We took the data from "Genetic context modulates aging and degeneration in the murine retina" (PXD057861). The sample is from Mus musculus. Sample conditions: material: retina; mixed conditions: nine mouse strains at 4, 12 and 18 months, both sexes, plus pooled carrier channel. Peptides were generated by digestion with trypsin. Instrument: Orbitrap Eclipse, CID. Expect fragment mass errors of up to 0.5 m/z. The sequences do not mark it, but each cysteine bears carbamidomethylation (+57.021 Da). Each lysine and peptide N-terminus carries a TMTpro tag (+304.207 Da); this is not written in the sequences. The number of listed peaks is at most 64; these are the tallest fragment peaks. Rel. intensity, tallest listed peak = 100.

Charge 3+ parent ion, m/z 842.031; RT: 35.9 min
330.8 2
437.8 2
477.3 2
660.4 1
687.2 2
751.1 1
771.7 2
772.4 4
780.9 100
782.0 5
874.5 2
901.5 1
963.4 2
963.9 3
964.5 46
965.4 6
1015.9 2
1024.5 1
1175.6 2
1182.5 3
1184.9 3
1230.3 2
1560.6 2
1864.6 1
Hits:
- GDQEDDPGCQEDVDEAERR: fairly high
Mods: only the fixed ones
Chemical formula: C92[13C]7H155N29[15N]2O44S
Explained intensity: 80%
Bond coverage: 3 of 18
Measured neutral mass: 2523.071 Da
Stretches of unproven order: G1-D6, P7-D12, V13-D14, E15-R19
Explained peaks: y13++ = 780.9; b6+ = 964.5; b6+ isotope = 965.4; y7++ = 437.8; y13+ = 1560.6; b14+ = 1864.6; y5+ = 660.4